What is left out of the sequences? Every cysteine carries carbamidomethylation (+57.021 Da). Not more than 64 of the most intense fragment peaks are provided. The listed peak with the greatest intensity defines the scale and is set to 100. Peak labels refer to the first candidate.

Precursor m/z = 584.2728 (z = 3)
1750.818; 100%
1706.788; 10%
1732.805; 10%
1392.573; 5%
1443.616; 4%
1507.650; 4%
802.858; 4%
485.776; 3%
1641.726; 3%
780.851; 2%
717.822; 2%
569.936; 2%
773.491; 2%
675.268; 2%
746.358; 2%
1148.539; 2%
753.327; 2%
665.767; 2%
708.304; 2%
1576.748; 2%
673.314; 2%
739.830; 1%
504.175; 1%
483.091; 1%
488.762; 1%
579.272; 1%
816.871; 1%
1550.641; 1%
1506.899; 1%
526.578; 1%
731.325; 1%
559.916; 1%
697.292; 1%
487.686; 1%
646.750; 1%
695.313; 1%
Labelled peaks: 485.776 (y10(2+)) | 816.871 (y16-NH3(2+)) | 1392.573 (b14) | 1750.818 (parent)
Sequence: TNEQLAAPTGASPTLVK with an iron(III) ion in place of three protons (+52.911 Da); the site is not settled (very low)
Neutral mass: 1749.797 Da

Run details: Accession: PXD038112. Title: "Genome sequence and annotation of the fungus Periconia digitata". The sample under study is from Periconia digitata. Sample details: strain: Y3 (CNCM I-4278); material: mycelium. The digest was prepared with trypsin. Instrument = timsTOF Pro.